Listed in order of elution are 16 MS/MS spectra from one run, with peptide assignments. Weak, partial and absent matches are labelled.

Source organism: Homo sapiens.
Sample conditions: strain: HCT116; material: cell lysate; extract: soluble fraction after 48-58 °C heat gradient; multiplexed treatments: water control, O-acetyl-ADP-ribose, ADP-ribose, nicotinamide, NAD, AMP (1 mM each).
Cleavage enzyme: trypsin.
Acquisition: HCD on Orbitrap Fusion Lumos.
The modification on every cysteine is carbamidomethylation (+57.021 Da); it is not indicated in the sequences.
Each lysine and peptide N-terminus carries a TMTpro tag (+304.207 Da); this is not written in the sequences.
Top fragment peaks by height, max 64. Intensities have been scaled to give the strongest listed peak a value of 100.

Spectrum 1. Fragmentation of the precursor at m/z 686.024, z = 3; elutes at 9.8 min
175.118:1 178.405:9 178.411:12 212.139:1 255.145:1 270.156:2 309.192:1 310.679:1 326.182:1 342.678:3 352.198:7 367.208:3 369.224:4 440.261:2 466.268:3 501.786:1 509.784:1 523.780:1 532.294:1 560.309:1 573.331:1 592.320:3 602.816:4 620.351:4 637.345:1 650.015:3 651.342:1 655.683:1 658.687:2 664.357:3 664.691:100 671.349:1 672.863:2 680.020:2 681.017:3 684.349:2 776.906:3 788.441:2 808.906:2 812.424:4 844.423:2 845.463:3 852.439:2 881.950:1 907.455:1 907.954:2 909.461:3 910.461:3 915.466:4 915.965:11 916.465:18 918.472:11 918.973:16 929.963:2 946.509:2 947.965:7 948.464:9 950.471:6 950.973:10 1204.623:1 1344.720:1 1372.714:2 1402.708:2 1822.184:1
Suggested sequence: ERPGTNSTGPAPM(+15.99)APPR [0.90]
Monoisotopic mass: 2055.0492 Da
Protein's organism: Homo sapiens
Ions assigned: 664.691 -> precursor-CH4SO+++; 352.198 -> y3-NH3; 620.351 -> y6-CH4SO; 602.816 -> b9++; 369.224 -> y3; 342.678 -> y6++; 845.463 -> y9-CH4SO; 909.461 -> y9; 440.261 -> y4; 680.020 -> precursor-H2O+++; 788.441 -> y8-CH4SO; 1402.708 -> y15-CH4SO; 684.349 -> y6; 808.906 -> b13++; 844.423 -> b14++; 852.439 -> y8; 1372.714 -> b11; 946.509 -> y10-CH4SO; 175.118 -> y1; 1204.623 -> b9; 573.331 -> b2-NH3; 310.679 -> y6-CH4SO++; 523.780 -> b7++; 651.342 -> b10++; 255.145 -> y2-NH3; 1344.720 -> a11

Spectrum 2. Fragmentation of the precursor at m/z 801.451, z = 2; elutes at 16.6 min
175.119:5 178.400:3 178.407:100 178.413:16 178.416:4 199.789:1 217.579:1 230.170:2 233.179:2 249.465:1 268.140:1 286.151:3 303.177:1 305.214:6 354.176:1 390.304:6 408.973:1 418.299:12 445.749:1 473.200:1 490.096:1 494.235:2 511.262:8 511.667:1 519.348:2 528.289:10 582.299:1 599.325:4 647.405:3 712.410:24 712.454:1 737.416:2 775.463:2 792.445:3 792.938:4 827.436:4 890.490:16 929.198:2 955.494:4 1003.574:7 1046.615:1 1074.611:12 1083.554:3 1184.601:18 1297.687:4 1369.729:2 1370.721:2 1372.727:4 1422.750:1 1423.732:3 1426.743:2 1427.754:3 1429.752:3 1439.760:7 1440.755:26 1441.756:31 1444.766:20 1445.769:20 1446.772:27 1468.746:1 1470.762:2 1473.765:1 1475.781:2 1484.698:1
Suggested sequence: ITQQDLAPQQR [0.99]
Monoisotopic mass: 1600.8858 Da
Protein's organism: Homo sapiens
Ions assigned: 712.410 -> y6; 1184.601 -> y10; 890.490 -> b5; 418.299 -> b1; 1074.611 -> b7; 528.289 -> y4; 511.262 -> y4-NH3; 1003.574 -> b6; 390.304 -> a1; 305.214 -> intact tag; 175.119 -> y1; 827.436 -> y7; 599.325 -> y5; 792.938 -> precursor-NH3++; 955.494 -> y8; 1083.554 -> y9; 792.445 -> precursor-H2O++; 647.405 -> b3; 286.151 -> y2-NH3; 519.348 -> b2; 775.463 -> b4; 354.176 -> internal-PQQ; 303.177 -> y2; 582.299 -> y5-NH3; 1046.615 -> a7; 473.200 -> internal-TQQD

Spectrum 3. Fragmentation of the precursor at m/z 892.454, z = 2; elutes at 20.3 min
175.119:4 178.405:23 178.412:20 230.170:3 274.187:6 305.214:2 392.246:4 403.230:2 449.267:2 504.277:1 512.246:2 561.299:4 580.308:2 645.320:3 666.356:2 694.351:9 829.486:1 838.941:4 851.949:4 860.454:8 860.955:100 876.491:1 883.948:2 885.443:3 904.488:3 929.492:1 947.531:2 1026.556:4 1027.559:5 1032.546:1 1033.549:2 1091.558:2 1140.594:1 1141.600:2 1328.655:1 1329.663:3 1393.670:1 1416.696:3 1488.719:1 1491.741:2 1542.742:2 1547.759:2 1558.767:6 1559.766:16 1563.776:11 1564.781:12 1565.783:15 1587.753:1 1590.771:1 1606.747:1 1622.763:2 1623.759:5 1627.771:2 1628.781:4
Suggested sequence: SGMNPIQTM(+15.99)TEVR [0.90]
Monoisotopic mass: 1782.8929 Da
Protein's organism: Homo sapiens
Ions assigned: 694.351 -> b4; 860.454 -> precursor-CH4SO++; 274.187 -> y2; 175.119 -> y1; 392.246 -> b1; 1026.556 -> y9-CH4SO; 904.488 -> b6; 580.308 -> b3; 883.948 -> precursor-NH3++; 666.356 -> a4; 403.230 -> y3; 305.214 -> intact tag; 449.267 -> b2; 876.491 -> a6; 1032.546 -> b7; 1328.655 -> y12-CH4SO; 504.277 -> y4; 1140.594 -> y10-CH4SO

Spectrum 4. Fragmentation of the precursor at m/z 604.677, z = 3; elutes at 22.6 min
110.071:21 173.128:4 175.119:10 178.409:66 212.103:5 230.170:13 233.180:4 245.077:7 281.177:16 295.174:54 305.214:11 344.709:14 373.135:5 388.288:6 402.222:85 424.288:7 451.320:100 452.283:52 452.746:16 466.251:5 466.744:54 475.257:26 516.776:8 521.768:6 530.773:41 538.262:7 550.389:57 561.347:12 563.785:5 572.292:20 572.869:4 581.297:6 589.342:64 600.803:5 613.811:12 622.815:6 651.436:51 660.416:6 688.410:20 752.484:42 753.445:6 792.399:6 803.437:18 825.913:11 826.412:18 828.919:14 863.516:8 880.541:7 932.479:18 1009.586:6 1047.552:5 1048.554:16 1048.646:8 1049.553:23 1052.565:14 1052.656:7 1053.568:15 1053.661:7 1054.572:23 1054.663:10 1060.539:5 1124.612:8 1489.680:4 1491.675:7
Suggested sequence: FHVDEQTTVK [0.99]
Monoisotopic mass: 1811.0074 Da
Protein's organism: Bos taurus
Ions assigned: 451.320 -> y1; 402.222 -> b4++; 589.342 -> b2; 550.389 -> y2; 295.174 -> b2++; 466.744 -> b5++; 452.283 -> b1; 651.436 -> y3; 752.484 -> y4; 530.773 -> b6++; 110.071 -> Imm-H; 572.292 -> b7-H2O++; 688.410 -> b3; 803.437 -> b4; 932.479 -> b5; 344.709 -> b3++; 561.347 -> a2; 305.214 -> intact tag; 863.516 -> y5-NH3; 1124.612 -> y7; 424.288 -> a1; 880.541 -> y5; 245.077 -> internal-DE; 521.768 -> b6-H2O++; 622.815 -> b8-H2O++; 581.297 -> b7++; 660.416 -> a3; 1009.586 -> y6; 1060.539 -> b6; 373.135 -> internal-DEQ

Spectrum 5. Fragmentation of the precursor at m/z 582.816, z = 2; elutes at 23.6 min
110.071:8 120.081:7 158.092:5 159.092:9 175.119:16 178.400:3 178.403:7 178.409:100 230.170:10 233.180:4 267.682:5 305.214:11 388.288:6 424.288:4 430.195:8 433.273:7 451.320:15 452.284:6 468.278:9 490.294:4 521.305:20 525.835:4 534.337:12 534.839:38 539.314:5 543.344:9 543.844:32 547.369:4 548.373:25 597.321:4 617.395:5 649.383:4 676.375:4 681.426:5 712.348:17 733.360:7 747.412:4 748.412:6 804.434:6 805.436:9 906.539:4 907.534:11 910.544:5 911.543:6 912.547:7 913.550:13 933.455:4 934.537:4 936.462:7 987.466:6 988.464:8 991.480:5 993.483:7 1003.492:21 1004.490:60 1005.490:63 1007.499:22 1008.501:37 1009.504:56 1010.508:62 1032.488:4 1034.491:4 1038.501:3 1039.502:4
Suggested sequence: QGWAGWR [0.75]
Ions assigned: 175.119 -> y1; 305.214 -> intact tag; 159.092 -> Imm-W; 433.273 -> b1; 804.434 -> b5; 158.092 -> y1-NH3; 676.375 -> b3; 747.412 -> b4; 490.294 -> b2

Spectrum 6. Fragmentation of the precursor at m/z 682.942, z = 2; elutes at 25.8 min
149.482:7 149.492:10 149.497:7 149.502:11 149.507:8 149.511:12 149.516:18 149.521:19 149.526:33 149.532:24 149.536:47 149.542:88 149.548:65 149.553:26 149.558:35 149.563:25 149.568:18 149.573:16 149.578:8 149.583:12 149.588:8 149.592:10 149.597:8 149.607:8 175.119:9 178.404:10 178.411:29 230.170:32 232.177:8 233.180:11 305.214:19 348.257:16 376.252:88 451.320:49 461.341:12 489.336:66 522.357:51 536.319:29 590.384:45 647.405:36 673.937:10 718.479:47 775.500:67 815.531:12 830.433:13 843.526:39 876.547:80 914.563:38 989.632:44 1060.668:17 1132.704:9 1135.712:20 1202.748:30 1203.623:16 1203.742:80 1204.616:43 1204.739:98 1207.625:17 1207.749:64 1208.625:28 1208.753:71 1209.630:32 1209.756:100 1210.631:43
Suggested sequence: AITGPVAK [0.99]
Monoisotopic mass: 1363.8684 Da
Protein's organism: Homo sapiens
Ions assigned: 376.252 -> b1; 876.547 -> y6; 775.500 -> y5; 489.336 -> b2; 522.357 -> y2; 451.320 -> y1; 718.479 -> y4; 590.384 -> b3; 989.632 -> y7; 843.526 -> b6; 914.563 -> b7; 647.405 -> b4; 305.214 -> intact tag; 348.257 -> a1; 461.341 -> a2; 815.531 -> a6; 673.937 -> precursor-H2O++

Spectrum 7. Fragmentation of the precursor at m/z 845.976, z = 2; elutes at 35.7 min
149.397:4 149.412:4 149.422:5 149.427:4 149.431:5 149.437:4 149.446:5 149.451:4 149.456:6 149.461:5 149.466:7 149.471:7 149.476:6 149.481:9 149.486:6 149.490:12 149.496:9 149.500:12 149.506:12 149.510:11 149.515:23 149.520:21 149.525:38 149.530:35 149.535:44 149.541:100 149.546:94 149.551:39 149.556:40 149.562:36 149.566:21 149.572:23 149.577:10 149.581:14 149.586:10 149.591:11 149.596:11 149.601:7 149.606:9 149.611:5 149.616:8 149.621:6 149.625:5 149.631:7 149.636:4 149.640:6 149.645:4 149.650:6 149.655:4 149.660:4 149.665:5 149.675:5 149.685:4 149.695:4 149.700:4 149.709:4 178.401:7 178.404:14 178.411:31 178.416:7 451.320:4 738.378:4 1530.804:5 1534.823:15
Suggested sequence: unidentified

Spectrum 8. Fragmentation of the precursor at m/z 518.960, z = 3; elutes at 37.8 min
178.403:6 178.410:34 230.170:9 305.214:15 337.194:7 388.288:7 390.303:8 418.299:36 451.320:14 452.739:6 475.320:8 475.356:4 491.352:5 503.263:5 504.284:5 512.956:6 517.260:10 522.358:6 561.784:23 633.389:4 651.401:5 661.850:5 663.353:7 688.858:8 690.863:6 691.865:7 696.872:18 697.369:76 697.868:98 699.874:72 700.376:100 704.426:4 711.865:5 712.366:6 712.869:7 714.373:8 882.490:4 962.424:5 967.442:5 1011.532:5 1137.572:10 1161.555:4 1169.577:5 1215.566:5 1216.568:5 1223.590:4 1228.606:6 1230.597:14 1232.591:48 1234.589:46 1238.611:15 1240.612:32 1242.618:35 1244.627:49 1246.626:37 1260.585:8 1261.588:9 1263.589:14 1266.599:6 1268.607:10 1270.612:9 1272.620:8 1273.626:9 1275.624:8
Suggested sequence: ITSFEEAK and a sodium ion in place of a proton (+21.982 Da), position not fixed by the fragments [0.35]
Ions assigned: 418.299 -> b1; 305.214 -> intact tag; 451.320 -> y1; 1137.572 -> y7; 390.303 -> a1; 337.194 -> y3++; 512.956 -> precursor-H2O+++; 522.358 -> y2; 491.352 -> a2; 882.490 -> b5

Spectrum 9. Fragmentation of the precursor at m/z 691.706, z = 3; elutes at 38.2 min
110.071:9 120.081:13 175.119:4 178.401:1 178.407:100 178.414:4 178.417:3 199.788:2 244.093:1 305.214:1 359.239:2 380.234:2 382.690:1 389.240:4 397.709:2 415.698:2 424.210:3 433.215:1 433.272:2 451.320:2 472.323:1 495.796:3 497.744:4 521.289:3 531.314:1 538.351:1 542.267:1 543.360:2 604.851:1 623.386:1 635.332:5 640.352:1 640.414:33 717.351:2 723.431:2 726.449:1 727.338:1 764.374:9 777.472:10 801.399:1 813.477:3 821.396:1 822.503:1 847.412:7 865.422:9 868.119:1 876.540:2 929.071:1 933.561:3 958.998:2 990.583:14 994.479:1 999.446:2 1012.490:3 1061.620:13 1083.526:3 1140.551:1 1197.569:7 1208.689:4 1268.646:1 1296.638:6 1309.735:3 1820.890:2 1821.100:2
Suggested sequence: TDNETFAGGVHPAIALR [0.99]
Monoisotopic mass: 2072.0975 Da
Protein's organism: Homo sapiens
Ions assigned: 640.414 -> y6; 990.583 -> y10; 120.081 -> Imm-F; 1061.620 -> y11; 777.472 -> y7; 865.422 -> b5; 110.071 -> Imm-H; 764.374 -> b4; 847.412 -> b5-H2O; 1197.569 -> b9; 1296.638 -> b10; 635.332 -> b3; 1208.689 -> y12; 389.240 -> y7++; 175.119 -> y1; 1309.735 -> y13; 521.289 -> b2; 933.561 -> y9; 1012.490 -> b6; 1083.526 -> b7; 495.796 -> y10++; 543.360 -> y5; 359.239 -> y3; 717.351 -> b11++; 876.540 -> y8; 305.214 -> intact tag; 1140.551 -> b8; 994.479 -> b6-H2O; 623.386 -> y6-NH3; 472.323 -> y4; 1268.646 -> a10; 244.093 -> internal-NE; 531.314 -> y11++; 801.399 -> b13++; 604.851 -> y12++

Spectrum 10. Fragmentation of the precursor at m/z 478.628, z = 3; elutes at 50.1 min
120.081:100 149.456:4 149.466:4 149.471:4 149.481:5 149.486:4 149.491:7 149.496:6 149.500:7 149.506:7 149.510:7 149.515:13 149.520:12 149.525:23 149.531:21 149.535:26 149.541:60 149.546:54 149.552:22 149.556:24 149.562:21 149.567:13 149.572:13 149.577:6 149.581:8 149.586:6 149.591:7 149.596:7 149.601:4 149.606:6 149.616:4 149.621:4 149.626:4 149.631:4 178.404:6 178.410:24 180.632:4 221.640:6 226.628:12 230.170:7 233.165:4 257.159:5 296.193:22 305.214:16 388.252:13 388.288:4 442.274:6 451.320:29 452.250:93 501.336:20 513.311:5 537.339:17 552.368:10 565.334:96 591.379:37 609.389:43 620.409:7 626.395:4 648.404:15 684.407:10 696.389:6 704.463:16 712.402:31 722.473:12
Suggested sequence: M(+15.99)LFLGTK [0.99]
Monoisotopic mass: 1432.8609 Da
Protein's organism: Homo sapiens
Ions assigned: 120.081 -> Imm-F; 565.334 -> b2; 452.250 -> b1; 609.389 -> y3; 591.379 -> y3-H2O; 712.402 -> b3; 451.320 -> y1; 296.193 -> y3-H2O++; 501.336 -> b2-CH4SO; 537.339 -> a2; 305.214 -> intact tag; 704.463 -> y4-H2O; 648.404 -> b3-CH4SO; 722.473 -> y4; 552.368 -> y2; 684.407 -> a3

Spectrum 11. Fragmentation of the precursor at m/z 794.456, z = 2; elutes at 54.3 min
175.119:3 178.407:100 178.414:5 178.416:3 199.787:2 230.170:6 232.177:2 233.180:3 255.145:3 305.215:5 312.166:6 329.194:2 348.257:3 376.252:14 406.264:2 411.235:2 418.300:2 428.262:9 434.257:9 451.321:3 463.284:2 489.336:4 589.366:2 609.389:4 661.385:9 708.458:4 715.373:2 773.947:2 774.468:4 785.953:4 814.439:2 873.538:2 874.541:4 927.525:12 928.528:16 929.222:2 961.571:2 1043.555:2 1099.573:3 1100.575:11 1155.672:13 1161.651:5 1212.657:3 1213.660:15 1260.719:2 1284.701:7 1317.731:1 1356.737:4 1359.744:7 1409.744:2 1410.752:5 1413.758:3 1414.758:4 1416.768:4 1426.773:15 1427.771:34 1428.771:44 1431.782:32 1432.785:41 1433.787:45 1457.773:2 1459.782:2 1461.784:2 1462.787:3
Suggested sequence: AIGDLVSAEVGPR [0.99]
Monoisotopic mass: 1586.8953 Da
Protein's organism: Homo sapiens
Ions assigned: 376.252 -> b1; 927.525 -> y9; 428.262 -> y4; 661.385 -> b4; 312.166 -> y3-NH3; 305.215 -> intact tag; 774.468 -> b5; 489.336 -> b2; 348.257 -> a1; 255.145 -> y2-NH3; 1099.573 -> y11; 175.119 -> y1; 1212.657 -> y12; 814.439 -> y8; 329.194 -> y3; 715.373 -> y7; 873.538 -> b6; 411.235 -> y4-NH3

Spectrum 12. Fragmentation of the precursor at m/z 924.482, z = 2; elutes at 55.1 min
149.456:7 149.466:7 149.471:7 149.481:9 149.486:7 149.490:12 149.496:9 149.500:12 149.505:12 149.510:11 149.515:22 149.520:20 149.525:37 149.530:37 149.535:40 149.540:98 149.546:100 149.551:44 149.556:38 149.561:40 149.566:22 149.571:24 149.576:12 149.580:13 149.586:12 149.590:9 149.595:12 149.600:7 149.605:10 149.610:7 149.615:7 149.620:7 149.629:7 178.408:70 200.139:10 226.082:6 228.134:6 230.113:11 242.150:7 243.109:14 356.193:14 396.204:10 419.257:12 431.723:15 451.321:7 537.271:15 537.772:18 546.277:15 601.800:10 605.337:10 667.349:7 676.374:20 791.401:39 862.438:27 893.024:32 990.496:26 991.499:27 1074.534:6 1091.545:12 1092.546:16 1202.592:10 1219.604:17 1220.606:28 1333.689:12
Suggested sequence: NWADAQTQIQNIAA [0.90]
Monoisotopic mass: 1846.9498 Da
Protein's organism: Homo sapiens
Ions assigned: 791.401 -> b4; 991.499 -> b6 isotope; 862.438 -> b5; 990.496 -> b6; 676.374 -> b3; 1219.604 -> b8; 1092.546 -> b7 isotope; 419.257 -> b1; 1091.545 -> b7; 605.337 -> b2

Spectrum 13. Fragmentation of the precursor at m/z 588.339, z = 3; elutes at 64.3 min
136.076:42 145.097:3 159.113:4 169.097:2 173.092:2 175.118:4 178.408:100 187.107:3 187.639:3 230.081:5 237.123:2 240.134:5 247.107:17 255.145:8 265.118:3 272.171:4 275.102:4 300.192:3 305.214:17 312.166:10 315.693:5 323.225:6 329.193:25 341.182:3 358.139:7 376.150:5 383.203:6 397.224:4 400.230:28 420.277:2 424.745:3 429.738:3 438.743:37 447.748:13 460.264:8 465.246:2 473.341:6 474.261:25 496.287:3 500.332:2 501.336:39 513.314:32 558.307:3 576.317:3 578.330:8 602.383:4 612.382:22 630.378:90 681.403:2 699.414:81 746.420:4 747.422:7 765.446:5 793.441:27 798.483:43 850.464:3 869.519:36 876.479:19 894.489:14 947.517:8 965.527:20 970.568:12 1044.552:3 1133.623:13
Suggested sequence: PVEYTAVSVLAGPR [0.99]
Monoisotopic mass: 1761.9950 Da
Protein's organism: Homo sapiens
Ions assigned: 630.378 -> b3; 699.414 -> y7; 798.483 -> y8; 136.076 -> Imm-Y; 501.336 -> b2; 869.519 -> y9; 513.314 -> y5; 400.230 -> y4; 793.441 -> b4; 329.193 -> y3; 612.382 -> y6; 965.527 -> b6; 876.479 -> b5-H2O; 247.107 -> internal-YT-H2O; 305.214 -> intact tag; 894.489 -> b5; 1133.623 -> y11; 970.568 -> y10; 312.166 -> y3-NH3; 255.145 -> y2-NH3; 947.517 -> b6-H2O; 383.203 -> y4-NH3; 473.341 -> a2; 765.446 -> a4; 175.118 -> y1; 159.113 -> internal-VS-CO; 602.383 -> a3; 272.171 -> y2; 145.097 -> internal-TA-CO; 265.118 -> internal-YT; 187.107 -> internal-VS; 496.287 -> y5-NH3; 300.192 -> internal-SVL; 169.097 -> internal-VS-H2O; 173.092 -> internal-TA; 237.123 -> internal-YT-CO; 681.403 -> y7-H2O

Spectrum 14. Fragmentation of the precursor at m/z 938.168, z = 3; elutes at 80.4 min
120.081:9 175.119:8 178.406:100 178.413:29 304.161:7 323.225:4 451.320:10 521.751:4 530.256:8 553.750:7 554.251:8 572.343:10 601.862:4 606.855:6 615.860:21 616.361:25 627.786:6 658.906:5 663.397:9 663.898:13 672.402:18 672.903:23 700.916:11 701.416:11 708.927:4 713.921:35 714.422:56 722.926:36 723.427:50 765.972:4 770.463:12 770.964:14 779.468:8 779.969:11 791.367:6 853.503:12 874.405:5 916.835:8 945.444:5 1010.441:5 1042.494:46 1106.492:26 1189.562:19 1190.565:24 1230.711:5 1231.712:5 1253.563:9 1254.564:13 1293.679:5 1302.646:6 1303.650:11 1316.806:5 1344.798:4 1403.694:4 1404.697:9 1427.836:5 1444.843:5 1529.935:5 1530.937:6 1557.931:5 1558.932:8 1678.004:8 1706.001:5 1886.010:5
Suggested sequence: GRPIVSASASLTIFPAM(+15.99)FNPEER with an M+2 precursor [0.90]
Monoisotopic mass: 2809.4757 Da
Protein's organism: Homo sapiens
Ions assigned: 714.422 -> b12-H2O++ isotope; 723.427 -> b12++ isotope; 1042.494 -> y9-CH4SO; 722.926 -> b12++; 713.921 -> b12-H2O++; 1106.492 -> y9; 616.361 -> b10++ isotope; 1190.565 -> y10-CH4SO isotope; 672.903 -> b11++ isotope; 615.860 -> b10++; 1189.562 -> y10-CH4SO; 672.402 -> b11++; 770.964 -> b13-H2O++ isotope; 1254.564 -> y10 isotope; 663.898 -> b11-H2O++ isotope; 770.463 -> b13-H2O++; 779.969 -> b13++ isotope; 1303.650 -> y11-CH4SO isotope; 572.343 -> b9++; 1404.697 -> y12-CH4SO isotope; 1253.563 -> y10; 120.081 -> Imm-F; 663.397 -> b11-H2O++; 554.251 -> y9++ isotope; 779.468 -> b13++; 175.119 -> y1; 530.256 -> y4; 1558.932 -> b13 isotope; 304.161 -> y2; 553.750 -> y9++; 1530.937 -> a13 isotope; 1302.646 -> y11-CH4SO; 606.855 -> b10-H2O++; 791.367 -> y6; 1444.843 -> b12; 874.405 -> y7-CH4SO; 945.444 -> y8-CH4SO; 1231.712 -> b10 isotope; 1230.711 -> b10; 1529.935 -> a13; 1557.931 -> b13; 1403.694 -> y12-CH4SO; 521.751 -> y9-CH4SO++

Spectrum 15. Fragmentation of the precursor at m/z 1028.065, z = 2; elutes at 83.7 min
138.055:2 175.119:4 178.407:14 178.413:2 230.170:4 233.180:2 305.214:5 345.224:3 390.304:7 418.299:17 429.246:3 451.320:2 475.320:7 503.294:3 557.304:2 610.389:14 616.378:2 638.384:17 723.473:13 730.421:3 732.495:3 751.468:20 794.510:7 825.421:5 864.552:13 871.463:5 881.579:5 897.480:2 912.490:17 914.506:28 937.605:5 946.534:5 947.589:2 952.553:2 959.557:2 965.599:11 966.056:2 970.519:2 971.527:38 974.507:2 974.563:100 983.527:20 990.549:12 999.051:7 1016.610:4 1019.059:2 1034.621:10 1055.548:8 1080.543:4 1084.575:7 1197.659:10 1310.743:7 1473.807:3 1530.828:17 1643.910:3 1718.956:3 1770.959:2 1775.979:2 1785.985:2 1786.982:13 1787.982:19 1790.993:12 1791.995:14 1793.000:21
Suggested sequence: LGYILTCP(+15.99)SNLGTGLR [0.70]
Ions assigned: 751.468 -> b4; 912.490 -> y9-H2O; 418.299 -> b1; 638.384 -> b3; 610.389 -> a3; 723.473 -> a4; 864.552 -> b5; 965.599 -> b6; 390.304 -> a1; 475.320 -> b2; 937.605 -> a6; 305.214 -> intact tag; 175.119 -> y1; 345.224 -> y3; 429.246 -> y4-NH3; 730.421 -> y7; 503.294 -> y5; 1019.059 -> precursor-H2O++; 616.378 -> y6; 947.589 -> b6-H2O

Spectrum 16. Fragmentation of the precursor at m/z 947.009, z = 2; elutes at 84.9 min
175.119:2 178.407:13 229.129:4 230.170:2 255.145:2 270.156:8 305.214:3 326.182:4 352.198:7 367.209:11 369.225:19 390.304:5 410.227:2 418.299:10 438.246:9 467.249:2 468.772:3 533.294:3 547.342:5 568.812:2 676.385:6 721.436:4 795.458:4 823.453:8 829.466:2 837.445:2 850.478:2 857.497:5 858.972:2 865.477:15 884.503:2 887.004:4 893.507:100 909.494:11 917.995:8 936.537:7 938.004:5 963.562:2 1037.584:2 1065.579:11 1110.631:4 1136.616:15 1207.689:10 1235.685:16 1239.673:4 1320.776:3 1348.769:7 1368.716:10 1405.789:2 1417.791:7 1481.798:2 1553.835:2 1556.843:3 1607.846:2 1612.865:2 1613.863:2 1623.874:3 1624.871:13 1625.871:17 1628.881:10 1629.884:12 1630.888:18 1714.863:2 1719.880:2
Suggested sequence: IEEFLEAVLCP(+15.99)PR [0.45] or IEEFLEAVLCPP(+15.99)R [0.10]
The peaks do not settle the modification site.
Ions assigned for the first candidate: 1235.685 -> b8; 1136.616 -> b7; 367.209 -> y3-H2O; 1065.579 -> b6; 418.299 -> b1; 1207.689 -> a8; 823.453 -> b4; 936.537 -> b5; 1348.769 -> b9; 676.385 -> b3; 938.004 -> precursor-H2O++; 390.304 -> a1; 547.342 -> b2; 795.458 -> a4; 305.214 -> intact tag; 1320.776 -> a9; 175.119 -> y1; 255.145 -> y2-NH3; 1037.584 -> a6